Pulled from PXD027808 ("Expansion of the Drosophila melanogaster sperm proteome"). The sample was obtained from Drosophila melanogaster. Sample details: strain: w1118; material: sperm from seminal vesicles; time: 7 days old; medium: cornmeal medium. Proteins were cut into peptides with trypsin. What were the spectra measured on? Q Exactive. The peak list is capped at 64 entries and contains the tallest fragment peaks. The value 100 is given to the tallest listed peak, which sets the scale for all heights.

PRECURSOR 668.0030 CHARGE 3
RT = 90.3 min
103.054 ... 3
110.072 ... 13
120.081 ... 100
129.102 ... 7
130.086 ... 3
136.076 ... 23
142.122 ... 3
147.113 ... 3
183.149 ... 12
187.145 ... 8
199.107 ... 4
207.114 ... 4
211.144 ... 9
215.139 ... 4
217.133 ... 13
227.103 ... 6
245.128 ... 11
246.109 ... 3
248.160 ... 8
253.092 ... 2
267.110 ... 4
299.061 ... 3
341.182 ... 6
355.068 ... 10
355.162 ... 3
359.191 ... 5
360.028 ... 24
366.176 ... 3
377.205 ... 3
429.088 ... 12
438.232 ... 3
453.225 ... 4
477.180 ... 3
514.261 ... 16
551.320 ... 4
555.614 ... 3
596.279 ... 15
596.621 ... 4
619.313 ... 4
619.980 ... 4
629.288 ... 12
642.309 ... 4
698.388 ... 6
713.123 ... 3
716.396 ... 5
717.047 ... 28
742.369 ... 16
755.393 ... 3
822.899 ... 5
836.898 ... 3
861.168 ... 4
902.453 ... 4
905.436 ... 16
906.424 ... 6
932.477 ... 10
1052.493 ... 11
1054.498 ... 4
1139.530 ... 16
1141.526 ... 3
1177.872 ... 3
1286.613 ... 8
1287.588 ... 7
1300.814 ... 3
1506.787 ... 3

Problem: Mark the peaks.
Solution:
mz,ion
110.072,imm. H
120.081,imm. F
129.102,y1-H2O+
130.086,y1-NH3+
136.076,imm. Y
147.113,y1+
183.149,internal PL-CO
187.145,internal TI-CO
211.144,internal PL
215.139,internal TI
217.133,a2+
245.128,b2+
246.109,internal SGT
248.160,y2+
253.092,internal DH
267.110,internal HE
359.191,y3-H2O+
366.176,internal IDH
377.205,y3+
453.225,y7++
514.261,y4+
629.288,y5+
698.388,b7-H2O+
716.396,b7+
742.369,y6+
822.899,y14++
905.436,y7+
932.477,b9-H2O+
1052.493,y8+
1139.530,y9+
1286.613,y10+

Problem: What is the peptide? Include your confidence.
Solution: FPLSGTIFSFYIDHETK (prob. 99%)

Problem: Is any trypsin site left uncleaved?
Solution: The peptide contains none.

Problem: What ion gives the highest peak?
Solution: m/z 120.081 is due to imm. F, that is, the immonium ion of phenylalanine.